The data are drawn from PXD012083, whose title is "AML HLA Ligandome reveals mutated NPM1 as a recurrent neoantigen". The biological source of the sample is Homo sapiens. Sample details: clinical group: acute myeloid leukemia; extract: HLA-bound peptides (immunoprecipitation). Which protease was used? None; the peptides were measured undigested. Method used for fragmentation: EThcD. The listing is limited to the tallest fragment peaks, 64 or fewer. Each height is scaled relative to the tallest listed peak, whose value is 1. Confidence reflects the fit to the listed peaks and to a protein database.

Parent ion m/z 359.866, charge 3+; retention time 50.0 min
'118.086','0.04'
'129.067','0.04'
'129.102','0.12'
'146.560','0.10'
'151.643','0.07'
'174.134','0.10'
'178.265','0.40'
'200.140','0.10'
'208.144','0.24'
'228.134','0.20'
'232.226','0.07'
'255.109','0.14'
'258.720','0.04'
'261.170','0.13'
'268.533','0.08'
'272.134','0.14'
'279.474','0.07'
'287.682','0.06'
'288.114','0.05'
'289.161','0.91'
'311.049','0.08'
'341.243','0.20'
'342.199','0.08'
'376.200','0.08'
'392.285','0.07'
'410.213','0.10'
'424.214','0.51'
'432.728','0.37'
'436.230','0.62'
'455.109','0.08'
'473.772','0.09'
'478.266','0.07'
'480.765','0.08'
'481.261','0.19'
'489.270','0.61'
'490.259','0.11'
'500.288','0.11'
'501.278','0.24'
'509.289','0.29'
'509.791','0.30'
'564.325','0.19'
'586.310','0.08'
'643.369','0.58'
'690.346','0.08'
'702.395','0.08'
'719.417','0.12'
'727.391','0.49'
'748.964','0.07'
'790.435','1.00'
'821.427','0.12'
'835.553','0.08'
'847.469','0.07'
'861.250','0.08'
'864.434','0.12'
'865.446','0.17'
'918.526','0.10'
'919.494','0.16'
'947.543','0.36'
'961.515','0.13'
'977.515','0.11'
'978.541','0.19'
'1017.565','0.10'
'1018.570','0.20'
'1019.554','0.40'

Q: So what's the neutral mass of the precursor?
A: 1076.576 Da, where the mass equals 3 times (m/z − 1.00728).

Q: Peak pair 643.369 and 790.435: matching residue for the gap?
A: The spacing of 147.066 matches phenylalanine (F), whose residue mass is 147.068.

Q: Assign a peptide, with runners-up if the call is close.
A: DRFKYHIV
Confidence: secure

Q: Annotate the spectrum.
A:
mz,ion
790.44,z6
289.16,c2
436.23,c3
489.27,c7(2+)
643.37,z5
424.21,b6(2+)
727.39,c5
432.73,c6(2+)
947.54,z7+H
564.33,c4
255.11,b2-NH3
272.13,b2
473.77,z7(2+)
118.09,y1

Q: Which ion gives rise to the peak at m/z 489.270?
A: Assignment for m/z 489.270: c7(2+), i.e. the first 7 residues (DRFKYHI), charge 2+.

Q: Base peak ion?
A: The ion at m/z 790.435 is z6, corresponding to the last 6 residues (FKYHIV), charge 1+.

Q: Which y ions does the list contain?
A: y1.

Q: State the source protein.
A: Probable E3 ubiquitin-protein ligase HERC3 (HERC3, Q15034), residues 357 to 364.